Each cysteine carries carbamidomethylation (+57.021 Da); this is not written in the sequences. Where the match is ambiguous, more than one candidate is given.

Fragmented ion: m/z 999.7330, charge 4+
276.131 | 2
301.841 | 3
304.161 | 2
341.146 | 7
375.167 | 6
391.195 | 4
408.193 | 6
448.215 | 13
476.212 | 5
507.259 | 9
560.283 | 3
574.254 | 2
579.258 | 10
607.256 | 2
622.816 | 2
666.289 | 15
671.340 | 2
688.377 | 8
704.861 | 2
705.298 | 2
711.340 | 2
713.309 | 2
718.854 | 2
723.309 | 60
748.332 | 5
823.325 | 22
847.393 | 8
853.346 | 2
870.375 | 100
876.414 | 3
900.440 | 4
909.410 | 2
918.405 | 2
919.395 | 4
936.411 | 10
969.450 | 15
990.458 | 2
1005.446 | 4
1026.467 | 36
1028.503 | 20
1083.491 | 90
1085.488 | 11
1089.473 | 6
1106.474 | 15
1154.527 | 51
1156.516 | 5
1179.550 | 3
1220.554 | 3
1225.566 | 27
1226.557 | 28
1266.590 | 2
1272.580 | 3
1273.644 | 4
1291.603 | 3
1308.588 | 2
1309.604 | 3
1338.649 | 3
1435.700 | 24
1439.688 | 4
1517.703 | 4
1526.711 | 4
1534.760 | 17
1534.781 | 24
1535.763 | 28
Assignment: LGFQNKPDQPFYVPYNTMTDLSTLAAGGVFGSMGSER
Confidence in the match: 99%
Modifications: none
Molecular formula: C178H267N45O56S2
Cleavages seen: 20 of 36
Neutral mass: 3994.903 Da
What each peak is:
| m/z | ion |
|---|---|
| 304.161 | y2 |
| 391.195 | y3 |
| 448.215 | y4 |
| 579.258 | y5 |
| 666.289 | y6 |
| 723.309 | y7 |
| 870.375 | y8 |
| 969.450 | y9 |
| 1026.467 | y10 |
| 1083.491 | y11 |
| 1154.527 | y12 |
| 1225.566 | y13 |
| 1338.649 | y14 |
| 1439.688 | y15 |
| 1526.711 | y16 |
| 560.283 | b5 |
| 688.377 | b6 |
| 1028.503 | b9 |
| 1435.700 | b12 |
| 1534.760 | b13 |
| 705.298 | y7-H2O |
| 853.346 | y8-NH3 |
| 711.340 | y15-H2O 2+ |
| 1272.580 | y25-NH3 2+ |
| 671.340 | b6-NH3 |
| 341.146 | int(PDQ) |
| 375.167 | int(PYN) |
| 408.193 | int(PFY) |
| 476.212 | int(PYNT) |
| 507.259 | int(PFYV) |
| 607.256 | int(PYNTM) |
| 748.332 | int(PDQPFY) |
| 1535.763 | b13 isotope |

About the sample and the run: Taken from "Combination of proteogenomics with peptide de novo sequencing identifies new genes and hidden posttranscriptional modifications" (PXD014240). The sample comes from Sordaria macrospora. Experimental condition: strain: R19027 (wild type); genotype: wild type; genome: PRJNA391581; material: mycelium; time: 7 days; medium: BMM liquid medium; method: trypsin digestion, pH 8. Protease for the digest: trypsin.